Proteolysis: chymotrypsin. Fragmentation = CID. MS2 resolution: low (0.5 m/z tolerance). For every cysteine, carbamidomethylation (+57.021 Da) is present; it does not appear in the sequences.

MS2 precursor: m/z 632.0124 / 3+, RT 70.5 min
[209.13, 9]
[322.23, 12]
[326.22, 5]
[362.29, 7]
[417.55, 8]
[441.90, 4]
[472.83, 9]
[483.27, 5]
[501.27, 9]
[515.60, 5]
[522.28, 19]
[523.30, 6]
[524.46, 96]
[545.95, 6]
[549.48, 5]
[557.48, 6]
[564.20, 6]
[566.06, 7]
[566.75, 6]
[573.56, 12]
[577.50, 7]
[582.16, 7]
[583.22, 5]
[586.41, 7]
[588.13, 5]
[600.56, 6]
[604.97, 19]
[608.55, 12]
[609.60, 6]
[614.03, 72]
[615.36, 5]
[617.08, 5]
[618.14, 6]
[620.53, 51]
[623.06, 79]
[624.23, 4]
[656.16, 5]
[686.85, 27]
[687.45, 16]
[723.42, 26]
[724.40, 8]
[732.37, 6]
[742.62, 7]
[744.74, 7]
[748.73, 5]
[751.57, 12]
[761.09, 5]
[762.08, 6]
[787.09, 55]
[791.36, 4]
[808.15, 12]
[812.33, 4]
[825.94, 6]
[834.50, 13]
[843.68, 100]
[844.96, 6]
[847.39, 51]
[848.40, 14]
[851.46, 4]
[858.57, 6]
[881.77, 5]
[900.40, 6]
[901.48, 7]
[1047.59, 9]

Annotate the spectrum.
723.42: y6, 362.29: y6^2, 851.46: y7 +Q, 1047.59: y9 +PV, 524.46: y9^2, 686.85: y12^2 +PLD, 751.57: y13^2 +E, 501.27: y13^3, 787.09: y14^2 +A, 843.68: y15^2 +L, 608.55: y16^3 +H, 209.13: b2 +AH, 322.23: b3 +L, 732.37: b7, 847.39: b8 +D, 472.83: b9^2 +P, 586.41: b11^2 +VQ, 522.28: b5 or b10^2, 834.50: y7-NH3 or y15-H2O^2, 724.40: y6 13C, 848.40: b8 13C

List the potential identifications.
AHLAEPLDPVQPGKKFF (prob. 99%)